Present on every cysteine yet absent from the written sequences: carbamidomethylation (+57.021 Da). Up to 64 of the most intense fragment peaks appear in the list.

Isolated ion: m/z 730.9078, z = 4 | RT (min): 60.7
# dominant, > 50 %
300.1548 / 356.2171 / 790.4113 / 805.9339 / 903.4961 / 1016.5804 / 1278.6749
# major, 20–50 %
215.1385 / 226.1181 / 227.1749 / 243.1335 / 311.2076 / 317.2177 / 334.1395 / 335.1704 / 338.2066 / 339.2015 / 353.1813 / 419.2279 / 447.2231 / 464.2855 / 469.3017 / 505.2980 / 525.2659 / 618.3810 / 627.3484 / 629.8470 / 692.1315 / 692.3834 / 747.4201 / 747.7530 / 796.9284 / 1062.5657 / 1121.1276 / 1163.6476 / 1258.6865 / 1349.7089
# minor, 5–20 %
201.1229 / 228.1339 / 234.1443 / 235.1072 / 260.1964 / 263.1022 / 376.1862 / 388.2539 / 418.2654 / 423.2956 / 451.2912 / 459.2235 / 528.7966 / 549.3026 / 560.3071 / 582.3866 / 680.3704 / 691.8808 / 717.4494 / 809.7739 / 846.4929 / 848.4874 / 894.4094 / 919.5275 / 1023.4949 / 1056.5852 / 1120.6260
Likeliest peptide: GVPAGLGEPVFDKLQATLAHALM(ox)SIGAIK
Reliability: possible
Not ruled out: none found
Precursor neutral mass: 2919.602 Da
Ions assigned:
  260.1964 y2
  388.2539 y4
  848.4874 y8
  919.5275 y9
  1056.5852 y10
  528.7966 y10++
  1120.6260 y21++
  747.4201 y21+++
  691.8808 y27++++
  692.1315 y27++++ isotope
  692.3834 y27++++ 2nd isotope
  747.7530 y21+++ isotope
  1121.1276 y21++ isotope
Apparently also in the isolation window: ELLLIPGPTPVSEEVLSALSK/3 at m/z 731.42, with y2 234.1443, b2 243.1335, b3 356.2171, y4 418.2654, b4 469.3017, y5 505.2980, b5 582.3866, y6 618.3810, y7 717.4494, y8 846.4929, y10 1062.5657, y12 1258.6865

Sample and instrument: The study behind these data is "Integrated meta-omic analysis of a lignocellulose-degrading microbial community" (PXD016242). Experimental condition: organism: SEM1b microbial consortium (Ruminiclostridium thermocellum, Coprothermobacter proteolyticus, Methanothermobacter thermautotrophicus and others); material: cells from culture; medium: spruce cellulose medium; time: 18 h. Enzymatic digestion was performed using trypsin. Data were collected with HCD fragmentation on Q Exactive.